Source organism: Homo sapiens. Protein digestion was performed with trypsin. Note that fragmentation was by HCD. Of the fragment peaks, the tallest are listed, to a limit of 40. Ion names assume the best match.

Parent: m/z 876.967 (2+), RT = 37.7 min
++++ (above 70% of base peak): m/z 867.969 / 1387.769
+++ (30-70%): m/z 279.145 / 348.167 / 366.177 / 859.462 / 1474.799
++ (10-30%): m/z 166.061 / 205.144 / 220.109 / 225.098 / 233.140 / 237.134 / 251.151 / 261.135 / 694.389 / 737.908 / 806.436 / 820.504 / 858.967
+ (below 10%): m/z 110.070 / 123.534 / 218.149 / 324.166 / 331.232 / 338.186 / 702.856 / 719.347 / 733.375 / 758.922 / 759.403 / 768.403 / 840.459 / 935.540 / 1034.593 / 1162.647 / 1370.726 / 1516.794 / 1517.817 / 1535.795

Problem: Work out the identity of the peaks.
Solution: 110.07 = imm H, 218.15 = y2, 225.10 = int(HS), 251.15 = a2, 261.14 = b2-H2O, 279.15 = b2, 331.23 = y3, 338.19 = a3, 348.17 = b3-H2O, 366.18 = b3, 694.39 = y12^2, 702.86 = b12-H2O^2, 719.35 = b6, 737.91 = y13^2, 759.40 = b13-H2O^2, 768.40 = b13^2, 806.44 = y14^2, 820.50 = y7, 867.97 = precursor-H2O^2, 935.54 = y8, 1034.59 = y9, 1162.65 = y10, 1387.77 = y12, 1474.80 = y13, 1535.80 = b13

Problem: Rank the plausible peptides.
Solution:
1. (ac)-VHSPQQVDFRSVLAK (0.99)